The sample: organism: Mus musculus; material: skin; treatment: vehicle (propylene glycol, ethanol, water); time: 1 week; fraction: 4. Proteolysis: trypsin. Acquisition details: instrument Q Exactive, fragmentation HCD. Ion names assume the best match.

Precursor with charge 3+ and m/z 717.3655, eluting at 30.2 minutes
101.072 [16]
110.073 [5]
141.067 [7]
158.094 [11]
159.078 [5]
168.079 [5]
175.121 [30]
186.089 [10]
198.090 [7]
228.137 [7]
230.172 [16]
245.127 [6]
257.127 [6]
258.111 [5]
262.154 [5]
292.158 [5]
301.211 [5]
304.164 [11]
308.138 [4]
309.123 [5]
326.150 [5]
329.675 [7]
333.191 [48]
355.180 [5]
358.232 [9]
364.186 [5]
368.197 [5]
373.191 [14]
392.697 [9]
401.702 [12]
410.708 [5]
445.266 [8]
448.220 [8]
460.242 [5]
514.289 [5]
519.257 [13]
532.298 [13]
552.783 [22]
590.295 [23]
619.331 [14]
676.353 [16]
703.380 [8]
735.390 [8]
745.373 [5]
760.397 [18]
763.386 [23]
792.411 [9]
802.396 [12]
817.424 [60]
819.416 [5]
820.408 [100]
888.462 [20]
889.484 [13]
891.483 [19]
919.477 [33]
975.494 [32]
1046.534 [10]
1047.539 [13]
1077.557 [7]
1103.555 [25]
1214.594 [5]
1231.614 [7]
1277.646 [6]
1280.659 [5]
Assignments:
175.121	y1
262.154	y2
333.191	y3
448.220	y4
519.257	y5
590.295	y6
703.380	y7
760.397	y8
817.424	y9
888.462	y10
975.494	y11
1046.534	y12
1103.555	y13
1231.614	y14
301.211	b1
358.232	b2
445.266	b3
532.298	b4
619.331	b5
676.353	b6
763.386	b7
820.408	b8
919.477	b9
1047.539	b10
158.094	y1-NH3
245.127	y2-NH3
1214.594	y14-NH3
514.289	b4-H2O
745.373	b7-H2O
802.396	b8-H2O
735.390	a7
792.411	a8
891.483	a9
141.067	internal AS-H2O
159.078	internal AS
186.089	internal QG
228.137	internal VQ
257.127	internal QGA
258.111	internal AAD
101.072	imm Q
230.172	cleaved tag
Match: (+229.16)-AGSSSGSGVQGASAGGLAADASR
Confidence: secure, 99%
Modifications: a TMT 6/10/11-plex tag on the N-terminus
Bonds covered: 22 of 22
Source protein: Filaggrin (Flg, P11088)
Protein positions: 47-69
Precursor neutral mass: 2149.075 Da